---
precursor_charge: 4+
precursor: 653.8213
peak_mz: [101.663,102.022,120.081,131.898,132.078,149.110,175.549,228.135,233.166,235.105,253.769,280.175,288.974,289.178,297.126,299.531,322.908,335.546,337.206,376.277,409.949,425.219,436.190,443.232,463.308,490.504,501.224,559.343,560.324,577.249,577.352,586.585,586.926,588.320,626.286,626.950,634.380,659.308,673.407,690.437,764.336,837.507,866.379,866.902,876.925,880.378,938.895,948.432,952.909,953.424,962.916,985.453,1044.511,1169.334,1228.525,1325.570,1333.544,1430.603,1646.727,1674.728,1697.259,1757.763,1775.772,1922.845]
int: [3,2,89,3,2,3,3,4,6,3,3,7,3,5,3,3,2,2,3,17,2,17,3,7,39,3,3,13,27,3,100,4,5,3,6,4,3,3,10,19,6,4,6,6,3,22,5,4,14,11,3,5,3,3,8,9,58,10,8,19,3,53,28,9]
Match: FSEHFSIHC[Propionamide]C[Propionamide]PPFTFLNSK[TMT6plex] (very high, 99%)
Elemental formula: C118[13C]4H175N28[15N]O31S2; Mass error: +0.2 ppm; From protein: Myelin-associated oligodendrocyte basic protein (Mobp, Q9D2P8); Protein positions: 18-36; Observed mass: 2611.256 Da; Residues the ladder does not order: F1-S2, E3-H8
Peak identities: 577.35 y3 | 120.08 Imm-F | 1333.54 b10 | 1757.76 b14-H2O | 463.31 y2 | 1775.77 b14 | 560.32 y3-NH3 | 1674.73 b13 | 690.44 y4 | 376.28 y1 | 952.91 b15-H2O++ | 559.34 y3-H2O | 673.41 y4-NH3 | 1430.60 b11 | 1922.85 b15 | 1646.73 a13 | 280.18 y3-H2O++ | 443.23 internal PPFT | 764.34 b12++ | 985.45 b8 | 289.18 y3++ | 837.51 y5 | 228.14 internal LN | 337.21 y4-NH3++ | 235.11 b2

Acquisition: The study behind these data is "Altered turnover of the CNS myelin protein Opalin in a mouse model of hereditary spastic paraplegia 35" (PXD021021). This one is from Mus musculus. Protease: trypsin. Spectra from LTQ Orbitrap Velos. Fragment peaks have been charge-reduced to 1+ wherever their charge could be determined.